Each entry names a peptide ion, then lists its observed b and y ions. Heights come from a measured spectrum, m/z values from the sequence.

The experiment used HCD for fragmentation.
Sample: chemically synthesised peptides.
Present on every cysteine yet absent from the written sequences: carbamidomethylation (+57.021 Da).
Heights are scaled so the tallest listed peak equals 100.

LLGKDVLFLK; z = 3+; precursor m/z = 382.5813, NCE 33
147.113; 100.00% <y1> | 227.175; 12.00% <b2> | 260.197; 75.00% <y2>
407.265; 71.00% <y3> | 412.292; 4.00% <b4> | 431.773; 15.00% <y7(2+)>
460.284; 34.01% <y8(2+)> | 516.826; 13.00% <y9(2+)> | 520.349; 41.99% <y4>
527.319; 14.00% <b5> | 619.418; 28.00% <y5> | 626.387; 28.00% <b6>
734.445; 97.02% <y6> | 739.471; 2.00% <b7> | 862.540; 8.00% <y7>
886.540; 3.00% <b8> | 919.561; 29.00% <y8>

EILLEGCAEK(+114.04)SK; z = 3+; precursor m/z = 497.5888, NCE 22
147.113; 2.00% <y1> | 234.145; 7.00% <y2> | 243.134; 17.00% <b2>
338.685; 4.00% <y5(2+)> | 356.218; 9.00% <b3> | 418.700; 7.00% <y6(2+)>
447.211; 46.00% <y7(2+)> | 476.283; 13.00% <y3> | 511.732; 75.00% <y8(2+)>
568.274; 100.00% <y9(2+)> | 598.345; 2.00% <b5> | 605.325; 16.00% <y4>
624.816; 91.02% <y10(2+)> | 655.366; 2.00% <b6> | 676.362; 24.00% <y5>
681.358; 22.00% <y11(2+)> | 815.397; 2.00% <b7> | 836.393; 2.00% <y6>
893.415; 14.00% <y7> | 1015.477; 1.00% <b9> | 1022.457; 7.00% <y8>

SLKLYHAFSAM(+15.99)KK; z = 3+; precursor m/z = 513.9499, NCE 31
147.113; 39.99% <y1> | 201.123; 35.01% <b2> | 247.144; 3.00% <y4(2+)>
275.208; 6.00% <y2> | 329.218; 2.00% <b3> | 364.194; 4.00% <y6(2+)>
371.716; 60.01% <b6(2+)> | 399.713; 14.00% <y7(2+)> | 407.235; 26.00% <b7(2+)>
422.243; 3.00% <y3> | 442.302; 6.00% <b4> | 468.242; 18.01% <y8(2+)>
480.769; 7.00% <b8(2+)> | 493.280; 24.00% <y4> | 549.774; 21.00% <y9(2+)>
559.803; 4.00% <b10(2+)> | 580.312; 29.00% <y5> | 605.366; 10.00% <b5>
606.316; 40.99% <y10(2+)> | 633.321; 5.00% <b11(2+)> | 670.363; 100.00% <y11(2+)>
697.368; 7.00% <b12(2+)> | 726.905; 3.00% <y12(2+)> | 727.381; 35.01% <y6>
742.425; 11.00% <b6> | 798.418; 23.00% <y7> | 813.462; 2.00% <b7>
935.477; 5.00% <y8>

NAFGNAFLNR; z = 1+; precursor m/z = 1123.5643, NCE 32
175.119; 100.00% <y1> | 186.087; 24.00% <b2> | 289.162; 32.01% <y2>
333.156; 39.99% <b3> | 390.177; 43.99% <b4> | 402.246; 23.00% <y3>
549.314; 26.00% <y4> | 575.257; 72.02% <b6> | 620.352; 26.00% <y5>
722.326; 23.00% <b7>

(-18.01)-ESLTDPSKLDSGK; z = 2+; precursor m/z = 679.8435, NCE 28
147.113; 11.00% <y1> | 199.071; 2.00% <b2> | 204.134; 13.00% <y2>
291.166; 56.98% <y3> | 312.155; 22.00% <b3> | 406.193; 16.00% <y4>
413.203; 28.00% <b4> | 416.232; 91.02% <y8(2+)> | 473.746; 18.99% <y9(2+)>
519.277; 15.00% <y5> | 524.269; 24.00% <y10(2+)> | 528.230; 9.00% <b5>
580.812; 9.00% <y11(2+)> | 624.328; 1.00% <y12(2+)> | 625.283; 1.00% <b6>
647.372; 8.00% <y6> | 712.315; 1.00% <b7> | 734.404; 10.00% <y7>
831.457; 100.00% <y8> | 946.484; 21.00% <y9> | 953.494; 3.00% <b9>
1047.532; 8.00% <y10> | 1068.521; 22.00% <b10> | 1155.553; 2.00% <b11>
1212.574; 1.00% <b12>

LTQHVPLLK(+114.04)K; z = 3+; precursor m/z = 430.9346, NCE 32
147.113; 10.00% <y1> | 215.139; 7.00% <b2> | 240.632; 4.00% <b4(2+)>
290.166; 3.00% <b5(2+)> | 338.692; 2.00% <b6(2+)> | 343.198; 2.00% <b3>
356.739; 17.00% <y5(2+)> | 389.251; 37.01% <y2> | 474.803; 5.00% <y7(2+)>
480.257; 27.00% <b4> | 502.335; 38.99% <y3> | 538.832; 1.00% <y8(2+)>
579.325; 18.99% <b5> | 589.356; 9.00% <y9(2+)> | 615.419; 18.99% <y4>
676.378; 4.00% <b6> | 712.472; 100.00% <y5> | 789.462; 4.00% <b7>
811.540; 13.00% <y6> | 948.599; 6.00% <y7>

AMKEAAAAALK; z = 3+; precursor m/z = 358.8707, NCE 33
147.113; 100.00% <y1> | 201.639; 2.00% <y4(2+)> | 203.085; 6.00% <b2>
260.197; 58.98% <y2> | 266.133; 1.00% <b5(2+)> | 331.180; 6.00% <b3>
331.234; 48.00% <y3> | 402.271; 62.01% <y4> | 436.764; 4.00% <y9(2+)>
460.222; 25.00% <b4> | 473.308; 38.99% <y5> | 531.260; 29.00% <b5>
544.345; 8.00% <y6> | 602.297; 15.00% <b6> | 615.382; 10.00% <y7>
673.334; 6.00% <b7> | 744.425; 12.00% <y8> | 872.520; 2.00% <y9>

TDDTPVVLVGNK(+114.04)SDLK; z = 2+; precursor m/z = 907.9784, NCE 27
147.113; 4.00% <y1> | 217.082; 16.00% <b2> | 260.197; 10.00% <y2>
332.109; 18.99% <b3> | 375.224; 3.00% <y3> | 433.157; 30.00% <b4>
462.256; 8.00% <y4> | 530.209; 8.00% <b5> | 593.843; 2.00% <y10(2+)>
629.278; 16.00% <b6> | 691.904; 52.98% <y12(2+)> | 704.394; 6.00% <y5>
728.346; 18.01% <b7> | 742.428; 7.00% <y13(2+)> | 799.941; 4.00% <y14(2+)>
818.437; 14.00% <y6> | 841.430; 15.00% <b8> | 857.455; 4.00% <y15(2+)>
875.458; 100.00% <y7> | 940.499; 10.00% <b9> | 974.527; 70.02% <y8>
997.520; 3.00% <b10> | 1087.611; 91.99% <y9> | 1186.679; 54.00% <y10>
1285.747; 10.00% <y11> | 1353.701; 2.00% <b12> | 1382.800; 64.01% <y12>
1555.760; 2.00% <b14>

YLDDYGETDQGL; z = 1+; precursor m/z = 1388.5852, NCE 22
432.209; 3.00% <y4> | 507.209; 6.00% <b4> | 533.257; 11.00% <y5>
662.299; 10.00% <y6> | 670.272; 13.00% <b5> | 719.321; 50.00% <y7>
727.293; 7.00% <b6> | 856.336; 58.98% <b7> | 882.384; 33.01% <y8>
957.384; 47.00% <b8> | 997.411; 16.00% <y9> | 1072.411; 75.00% <b9>
1112.438; 23.00% <y10> | 1200.469; 100.00% <b10> | 1257.491; 40.99% <b11>